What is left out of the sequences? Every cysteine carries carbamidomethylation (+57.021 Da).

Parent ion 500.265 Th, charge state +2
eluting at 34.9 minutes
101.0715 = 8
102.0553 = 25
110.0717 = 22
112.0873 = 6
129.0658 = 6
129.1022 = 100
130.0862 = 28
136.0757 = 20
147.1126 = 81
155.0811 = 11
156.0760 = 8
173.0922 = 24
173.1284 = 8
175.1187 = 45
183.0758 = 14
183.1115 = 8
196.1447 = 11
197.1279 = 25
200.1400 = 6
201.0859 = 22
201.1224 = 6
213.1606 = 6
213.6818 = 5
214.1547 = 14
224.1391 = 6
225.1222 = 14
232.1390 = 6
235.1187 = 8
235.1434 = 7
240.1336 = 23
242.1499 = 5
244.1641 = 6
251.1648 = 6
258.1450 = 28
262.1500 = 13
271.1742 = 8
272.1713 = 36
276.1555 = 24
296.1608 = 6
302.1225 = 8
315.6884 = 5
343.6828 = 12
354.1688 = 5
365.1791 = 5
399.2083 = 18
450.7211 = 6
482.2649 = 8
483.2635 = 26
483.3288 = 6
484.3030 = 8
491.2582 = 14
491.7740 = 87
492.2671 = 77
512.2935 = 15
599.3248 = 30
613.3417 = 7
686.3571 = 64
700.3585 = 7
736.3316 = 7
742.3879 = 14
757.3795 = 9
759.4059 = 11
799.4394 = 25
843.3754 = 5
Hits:
1. EALSSLHSR | 99%
Molecular formula: C41H70N14O15 | Calculated mass: 998.5145 Da | Matched intensity: 30% | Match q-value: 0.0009 | From protein: Adenylate cyclase type 4 (Adcy4, Q91WF3) | Protein positions: 205-213 | Taxon: Mus musculus | Neutral mass: 998.515 Da | Order taken from the database: E1-A2
Interpreted peaks: y1 175.1187, y2 262.1500, y3 399.2083, y4 512.2935, y5 599.3248, y6 686.3571, y6^2 343.6828, y7 799.4394, b2 201.0859, b2-H2O 183.0758, b3-H2O 296.1608, a1 102.0553, a2 173.0922, precursor-H2O^2 491.2582, imm. H 110.0717, imm. R-NH3 112.0873

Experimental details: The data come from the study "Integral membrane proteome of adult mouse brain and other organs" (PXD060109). This sample is of Mus musculus origin. Sample conditions: genotype: wild type; material: lung; extract: integral membrane fraction (carbonate-extracted); time: adult. enzyme=trypsin.